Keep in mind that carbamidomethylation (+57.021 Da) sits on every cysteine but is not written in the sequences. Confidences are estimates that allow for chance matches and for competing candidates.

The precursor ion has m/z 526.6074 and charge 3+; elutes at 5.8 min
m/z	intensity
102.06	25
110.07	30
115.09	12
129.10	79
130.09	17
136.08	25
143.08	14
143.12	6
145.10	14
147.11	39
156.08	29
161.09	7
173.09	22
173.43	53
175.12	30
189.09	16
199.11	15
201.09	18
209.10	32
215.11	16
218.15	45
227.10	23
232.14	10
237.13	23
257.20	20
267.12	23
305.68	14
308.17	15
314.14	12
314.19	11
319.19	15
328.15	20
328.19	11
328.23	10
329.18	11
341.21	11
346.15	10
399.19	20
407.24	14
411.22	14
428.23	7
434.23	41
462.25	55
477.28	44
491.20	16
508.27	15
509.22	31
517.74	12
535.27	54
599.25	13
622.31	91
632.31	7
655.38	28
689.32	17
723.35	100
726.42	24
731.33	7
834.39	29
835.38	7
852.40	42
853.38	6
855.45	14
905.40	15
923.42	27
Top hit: KKPETAAETSTSEAK [almost certain, 99%]
Modifications: none; Molecular formula: C65H112N18O27; Precursor error: +3.8 ppm; Intensity explained: 55%; Bond coverage: 9 of 14; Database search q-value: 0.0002
Fragment annotation: 102.06 is immonium E | 115.09 is int(AA-CO) | 129.10 is b2(2+) | 130.09 is y1-NH3 | 143.08 is int(AA) | 145.10 is int(TA-CO) | 147.11 is y1 | 173.09 is int(TA) | 201.09 is int(AE) | 209.10 is y4-NH3(2+) | 218.15 is y2 | 227.10 is int(PE) | 257.20 is b2 | 319.19 is b6-H2O(2+) | 328.19 is b6(2+) | 329.18 is y3-H2O | 399.19 is int(PETA) | 428.23 is b8(2+) | 434.23 is y4 | 535.27 is y5 | 622.31 is y6 | 655.38 is b6 | 723.35 is y7 | 726.42 is b7 | 834.39 is y8-H2O | 835.38 is y8-NH3 | 852.40 is y8

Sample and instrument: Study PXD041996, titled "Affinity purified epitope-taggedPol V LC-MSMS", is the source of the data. The origin of the sample is Arabidopsis thaliana. Conditions of this sample: strain: T87 cell line; material: cultured cells; genotype: stably expressing 3xFLAG-10xHis-NRPE1 and GFP; extract: anti-FLAG affinity purified Pol V complex; medium: JPL3 medium. Digestion: trypsin. Run on Q Exactive, fragmented with HCD.